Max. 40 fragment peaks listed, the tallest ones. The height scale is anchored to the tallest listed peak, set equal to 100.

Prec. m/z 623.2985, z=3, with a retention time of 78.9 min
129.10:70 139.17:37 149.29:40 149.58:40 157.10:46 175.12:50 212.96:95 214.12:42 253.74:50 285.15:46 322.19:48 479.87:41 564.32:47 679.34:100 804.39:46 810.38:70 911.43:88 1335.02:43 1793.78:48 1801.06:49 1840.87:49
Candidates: {"VNALDEDSLTMDLEFR": "confident"}
Formula: C79H126N20O30S | Calculated mass: 1866.8669 Da | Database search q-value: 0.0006 | Taxon: Bos taurus | Residues whose order the peaks leave open: V1-N2, L4-L9, L13-E14
Ions assigned: y1 = 175.12, y2 = 322.19, y4 = 564.32, y5 = 679.34, y6 = 810.38, y7 = 911.43, b2 = 214.12, b3 = 285.15

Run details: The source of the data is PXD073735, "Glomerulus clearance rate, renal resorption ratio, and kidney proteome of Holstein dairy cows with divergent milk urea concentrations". Origin (species): Bos taurus. Sample conditions: strain: German Holstein; material: kidney cortex and medulla; medium: total mixed ration, 15% crude protein. Protease: trypsin. These spectra were measured on Q Exactive HF.